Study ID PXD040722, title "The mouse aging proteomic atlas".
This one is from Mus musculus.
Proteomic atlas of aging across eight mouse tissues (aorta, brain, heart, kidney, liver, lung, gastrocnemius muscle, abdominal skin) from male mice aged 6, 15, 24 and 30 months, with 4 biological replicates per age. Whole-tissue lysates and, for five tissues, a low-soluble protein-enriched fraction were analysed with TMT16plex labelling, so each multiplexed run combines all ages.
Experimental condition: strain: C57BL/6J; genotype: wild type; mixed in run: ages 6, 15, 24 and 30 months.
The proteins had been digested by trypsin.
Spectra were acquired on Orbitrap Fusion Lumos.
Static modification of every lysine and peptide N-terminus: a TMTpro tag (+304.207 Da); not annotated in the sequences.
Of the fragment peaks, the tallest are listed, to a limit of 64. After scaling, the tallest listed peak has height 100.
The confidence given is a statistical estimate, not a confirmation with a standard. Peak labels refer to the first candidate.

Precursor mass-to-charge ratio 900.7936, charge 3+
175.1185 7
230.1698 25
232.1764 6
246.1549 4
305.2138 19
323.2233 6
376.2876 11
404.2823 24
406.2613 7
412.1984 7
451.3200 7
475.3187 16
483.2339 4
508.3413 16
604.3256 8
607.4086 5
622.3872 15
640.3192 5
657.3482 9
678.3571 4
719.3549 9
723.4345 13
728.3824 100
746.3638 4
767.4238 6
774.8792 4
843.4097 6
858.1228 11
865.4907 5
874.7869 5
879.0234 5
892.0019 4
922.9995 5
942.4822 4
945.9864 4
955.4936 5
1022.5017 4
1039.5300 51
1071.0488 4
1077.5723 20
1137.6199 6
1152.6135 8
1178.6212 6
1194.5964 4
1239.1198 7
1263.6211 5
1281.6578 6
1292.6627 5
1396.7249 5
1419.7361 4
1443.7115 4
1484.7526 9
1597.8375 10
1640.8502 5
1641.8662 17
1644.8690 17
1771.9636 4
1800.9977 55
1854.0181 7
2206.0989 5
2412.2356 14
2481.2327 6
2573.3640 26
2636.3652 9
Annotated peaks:
ion	m/z
y1 +R	175.1185
y2 +A	246.1549
y5 +PWQ	657.3482
y6 +A	728.3824
y7 +D	843.4097
y8 +V	942.4822
y9 +P	1039.5300
y10 +I	1152.6135
y11 +E	1281.6578
b1 +T	406.2613
b8²⁺	774.8792
b14²⁺	1071.0488
b17²⁺ +WQA	1263.6211
y14-CH4SO	1854.0181
b3-CH4SO	604.3256
b4-CH4SO	719.3549
b8-CH4SO	1484.7526
b9-CH4SO	1597.8375
PWQ internal	412.1984
APWQ internal	483.2339
cleaved tag	305.2138
Sequences that fit:
- TM(ox)DDM(ox)GKEIPVDAPWQAR, very strong, 99%
Mods: oxidation on M2 and oxidation on M5
Formula: C104[13C]14H188N26[15N]4O37S2
Monoisotopic mass: 2699.3544 Da
Explained intensity: 40%
Species: Mus musculus
Observed mass: 2699.359 Da
Stretches of unproven order: M2-K7, W15-Q16